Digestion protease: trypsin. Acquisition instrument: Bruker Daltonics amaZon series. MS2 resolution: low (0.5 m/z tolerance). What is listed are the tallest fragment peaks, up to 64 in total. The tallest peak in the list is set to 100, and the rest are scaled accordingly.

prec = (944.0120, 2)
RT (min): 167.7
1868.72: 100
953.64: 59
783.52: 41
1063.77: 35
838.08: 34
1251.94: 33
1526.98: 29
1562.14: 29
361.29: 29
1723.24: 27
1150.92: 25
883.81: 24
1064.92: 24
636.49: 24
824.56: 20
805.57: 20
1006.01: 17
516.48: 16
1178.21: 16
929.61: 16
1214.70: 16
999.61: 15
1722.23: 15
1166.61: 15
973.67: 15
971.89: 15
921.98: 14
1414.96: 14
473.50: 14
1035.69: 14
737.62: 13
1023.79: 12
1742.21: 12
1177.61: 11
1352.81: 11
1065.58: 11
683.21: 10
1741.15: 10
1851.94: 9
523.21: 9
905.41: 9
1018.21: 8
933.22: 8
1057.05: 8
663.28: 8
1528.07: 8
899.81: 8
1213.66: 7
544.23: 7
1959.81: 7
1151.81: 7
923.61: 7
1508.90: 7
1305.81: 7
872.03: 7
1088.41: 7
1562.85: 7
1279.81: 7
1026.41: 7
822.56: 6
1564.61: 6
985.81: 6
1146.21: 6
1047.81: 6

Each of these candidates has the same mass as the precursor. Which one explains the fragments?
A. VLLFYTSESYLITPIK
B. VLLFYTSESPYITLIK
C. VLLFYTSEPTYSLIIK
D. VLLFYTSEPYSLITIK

VLLFYTSEPYSLITIK, candidate D. The b and y ions that match come to 12 for A, 12 for B, 13 for C and 15 for D.

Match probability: 0.99
Assignments: 361.29 = y3, 1063.77 = y9, 1150.92 = y10, 1251.94 = y11, 1414.96 = y12, 1562.14 = y13, 838.08 = y14(2+), 473.50 = b4, 636.49 = b5, 737.62 = b6, 824.56 = b7, 953.64 = b8, 1213.66 = b10, 1526.98 = b13, 1741.15 = b15, 1508.90 = b13-H2O, 1064.92 = y9 13C, 1151.81 = y10 13C, 1528.07 = b13 13C, 1742.21 = b15 13C